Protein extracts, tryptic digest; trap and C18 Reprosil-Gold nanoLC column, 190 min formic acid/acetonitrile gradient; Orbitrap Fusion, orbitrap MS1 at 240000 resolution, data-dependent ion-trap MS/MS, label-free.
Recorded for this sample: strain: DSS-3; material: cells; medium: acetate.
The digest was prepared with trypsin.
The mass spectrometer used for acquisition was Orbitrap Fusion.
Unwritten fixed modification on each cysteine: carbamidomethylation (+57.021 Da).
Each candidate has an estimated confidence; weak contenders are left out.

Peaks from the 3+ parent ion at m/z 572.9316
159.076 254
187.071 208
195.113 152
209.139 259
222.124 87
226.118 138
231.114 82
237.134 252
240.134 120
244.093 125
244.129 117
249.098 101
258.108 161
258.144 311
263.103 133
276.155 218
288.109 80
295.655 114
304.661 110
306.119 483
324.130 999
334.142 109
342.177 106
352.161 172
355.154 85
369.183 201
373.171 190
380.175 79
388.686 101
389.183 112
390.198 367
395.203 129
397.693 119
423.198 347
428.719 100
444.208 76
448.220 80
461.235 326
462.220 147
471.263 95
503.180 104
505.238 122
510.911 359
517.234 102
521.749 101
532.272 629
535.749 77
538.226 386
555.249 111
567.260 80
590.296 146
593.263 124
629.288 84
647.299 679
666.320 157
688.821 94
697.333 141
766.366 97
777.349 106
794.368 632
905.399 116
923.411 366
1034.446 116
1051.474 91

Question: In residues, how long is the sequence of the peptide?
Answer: A total of 15 residues.

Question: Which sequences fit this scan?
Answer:
1) GEHVDKQEFDAANEK (99%)

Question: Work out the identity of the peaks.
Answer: 276.155: y2; 390.198: y3; 461.235: y4; 532.272: y5; 647.299: y6; 1051.474: y9; 697.333: y12++; 510.911: y13+++; 187.071: b2; 324.130: b3; 423.198: b4; 538.226: b5; 666.320: b6; 397.693: b7++; 535.749: b9++; 593.263: b10++; 258.144: y2-H2O; 373.171: y3-NH3; 444.208: y4-NH3; 629.288: y6-H2O; 1034.446: y9-NH3; 517.234: y9-H2O++; 688.821: y12-NH3++; 306.119: b3-H2O; 777.349: b7-NH3; 388.686: b7-H2O++; 389.183: b7-NH3++; 159.076: a2; 395.203: a4; 567.260: prec-NH3+++; 209.139: int. HV-CO; 237.134: int. HV; 244.093: int. NE; 244.129: int. DK; 258.108: int. QE; 263.103: int. FD; 334.142: int. FDA; 352.161: int. HVD